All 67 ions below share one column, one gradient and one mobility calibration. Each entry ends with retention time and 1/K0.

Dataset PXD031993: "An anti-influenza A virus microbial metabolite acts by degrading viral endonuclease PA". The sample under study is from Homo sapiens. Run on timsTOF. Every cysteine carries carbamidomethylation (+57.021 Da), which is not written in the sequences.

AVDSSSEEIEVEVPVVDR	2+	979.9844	56.4	1.136
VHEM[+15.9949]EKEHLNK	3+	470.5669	6.3	0.775
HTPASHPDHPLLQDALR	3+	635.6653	23.7	0.895
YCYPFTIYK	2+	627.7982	57.1	0.940
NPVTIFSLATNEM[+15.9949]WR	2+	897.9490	78.7	1.136
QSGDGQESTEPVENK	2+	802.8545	7.9	1.040
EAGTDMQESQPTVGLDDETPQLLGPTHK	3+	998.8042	53.3	1.028
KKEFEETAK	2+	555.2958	6.7	0.867
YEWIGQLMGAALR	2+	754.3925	83.1	1.031
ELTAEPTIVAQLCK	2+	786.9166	58.7	1.052
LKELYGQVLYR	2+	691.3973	39.6	1.015
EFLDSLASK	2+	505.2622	43.9	0.847
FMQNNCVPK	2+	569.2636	18.0	0.883
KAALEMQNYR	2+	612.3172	17.5	0.939
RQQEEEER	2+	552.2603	2.3	0.873
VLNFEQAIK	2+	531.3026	47.7	0.860
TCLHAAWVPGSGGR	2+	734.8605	31.7	1.015
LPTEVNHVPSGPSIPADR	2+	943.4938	37.2	1.135
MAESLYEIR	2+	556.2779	40.3	0.877
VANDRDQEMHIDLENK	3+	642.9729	24.1	0.901
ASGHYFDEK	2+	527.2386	10.4	0.880
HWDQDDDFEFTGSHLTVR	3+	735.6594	48.9	0.994
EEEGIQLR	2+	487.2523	22.7	0.835
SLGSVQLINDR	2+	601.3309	40.6	0.909
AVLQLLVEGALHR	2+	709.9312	73.3	1.049
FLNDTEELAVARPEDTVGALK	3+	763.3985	57.8	0.982
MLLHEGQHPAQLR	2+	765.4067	18.0	1.067
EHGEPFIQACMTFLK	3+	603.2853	64.3	0.837
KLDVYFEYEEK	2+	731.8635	43.3	1.045
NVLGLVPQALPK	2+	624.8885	64.7	0.951
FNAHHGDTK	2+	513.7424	3.5	0.836
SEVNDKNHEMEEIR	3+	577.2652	11.5	0.856
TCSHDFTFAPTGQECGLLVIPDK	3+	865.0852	67.3	0.969
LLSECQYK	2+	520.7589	17.8	0.859
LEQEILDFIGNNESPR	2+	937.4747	71.7	1.124
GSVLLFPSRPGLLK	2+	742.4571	60.2	1.074
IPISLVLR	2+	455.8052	61.6	0.810
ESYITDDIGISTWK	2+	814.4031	64.4	1.065
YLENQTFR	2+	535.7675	23.9	0.880
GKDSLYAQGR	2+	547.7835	8.6	0.878
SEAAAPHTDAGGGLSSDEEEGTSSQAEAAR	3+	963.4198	18.3	0.997
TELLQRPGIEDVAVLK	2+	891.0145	55.4	1.190
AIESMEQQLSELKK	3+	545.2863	43.5	0.824
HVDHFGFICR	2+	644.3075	29.6	0.965
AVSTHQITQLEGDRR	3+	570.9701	18.5	0.839
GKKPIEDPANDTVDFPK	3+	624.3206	28.5	0.869
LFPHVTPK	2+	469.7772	24.1	0.872
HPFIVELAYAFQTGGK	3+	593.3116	79.5	0.885
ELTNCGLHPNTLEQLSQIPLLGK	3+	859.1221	78.0	0.977
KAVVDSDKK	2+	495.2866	2.6	0.824
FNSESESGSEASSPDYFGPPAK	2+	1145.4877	39.5	1.223
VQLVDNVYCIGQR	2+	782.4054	51.4	1.049
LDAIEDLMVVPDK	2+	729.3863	72.6	1.007
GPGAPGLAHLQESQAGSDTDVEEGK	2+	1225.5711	31.4	1.254
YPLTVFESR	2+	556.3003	50.9	0.901
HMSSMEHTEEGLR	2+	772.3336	10.3	1.051
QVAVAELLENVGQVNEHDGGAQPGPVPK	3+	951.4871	69.2	1.034
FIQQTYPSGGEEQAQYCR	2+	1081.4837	31.2	1.192
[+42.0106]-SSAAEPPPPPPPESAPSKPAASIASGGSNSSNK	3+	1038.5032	33.4	1.112
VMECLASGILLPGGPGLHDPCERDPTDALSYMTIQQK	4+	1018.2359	78.7	1.027
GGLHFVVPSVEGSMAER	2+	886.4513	56.9	1.108
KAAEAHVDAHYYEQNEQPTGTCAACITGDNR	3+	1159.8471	26.0	1.114
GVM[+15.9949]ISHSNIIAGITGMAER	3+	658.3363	60.4	0.960
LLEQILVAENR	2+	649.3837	56.8	0.962
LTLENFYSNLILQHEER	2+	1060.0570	77.2	1.263
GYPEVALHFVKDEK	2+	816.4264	43.8	1.119
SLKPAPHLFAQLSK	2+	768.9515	36.2	1.067